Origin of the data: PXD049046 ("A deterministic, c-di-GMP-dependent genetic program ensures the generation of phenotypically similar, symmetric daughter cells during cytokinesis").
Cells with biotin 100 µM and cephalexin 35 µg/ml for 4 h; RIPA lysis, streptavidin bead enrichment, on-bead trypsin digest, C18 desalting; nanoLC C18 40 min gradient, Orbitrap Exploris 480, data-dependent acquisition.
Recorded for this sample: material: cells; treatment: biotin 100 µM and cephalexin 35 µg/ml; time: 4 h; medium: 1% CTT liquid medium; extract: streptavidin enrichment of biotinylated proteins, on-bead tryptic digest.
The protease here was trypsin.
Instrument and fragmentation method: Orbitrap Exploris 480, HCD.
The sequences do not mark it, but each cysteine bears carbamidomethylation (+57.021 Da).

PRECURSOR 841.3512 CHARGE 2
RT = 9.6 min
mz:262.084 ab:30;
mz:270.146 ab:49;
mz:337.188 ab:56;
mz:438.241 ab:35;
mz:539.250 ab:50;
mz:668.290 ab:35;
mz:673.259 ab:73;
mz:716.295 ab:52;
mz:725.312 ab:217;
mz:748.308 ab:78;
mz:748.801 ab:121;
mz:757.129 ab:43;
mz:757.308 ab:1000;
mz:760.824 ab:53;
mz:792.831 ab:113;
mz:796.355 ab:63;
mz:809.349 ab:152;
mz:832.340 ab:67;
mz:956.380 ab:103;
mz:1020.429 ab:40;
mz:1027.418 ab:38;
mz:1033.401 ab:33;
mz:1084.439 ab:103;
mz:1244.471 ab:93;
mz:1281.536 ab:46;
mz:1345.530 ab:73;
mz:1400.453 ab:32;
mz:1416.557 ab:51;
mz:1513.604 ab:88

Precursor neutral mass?
1680.688 Da [(m/z − 1.00728) × 2].

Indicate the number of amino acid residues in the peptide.
It contains 17 residues.

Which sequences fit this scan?
PAPATCGACGAEGSM(+15.99)TK
Reliability: 99%

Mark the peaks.
757.308,y_15^2+
725.312,y_15-CH4SO^2+
809.349,precursor-CH4SO^2+
748.801,y_15-NH3^2+
792.831,y_16^2+
956.380,y_9
1084.439,y_11
1244.471,y_12
1513.604,y_15
748.308,y_15-H2O^2+
673.259,y_13^2+
1345.530,y_13
832.340,precursor-H2O^2+
796.355,y_8
337.188,b_4
760.824,y_16-CH4SO^2+
1416.557,y_14
539.250,y_5
270.146,internal PAT
1027.418,y_10
438.241,b_5
668.290,y_6
262.084,internal TC

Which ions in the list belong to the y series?
y5, y6, y8, y9, y10, y11, y12, y13, y14, y15 and y16.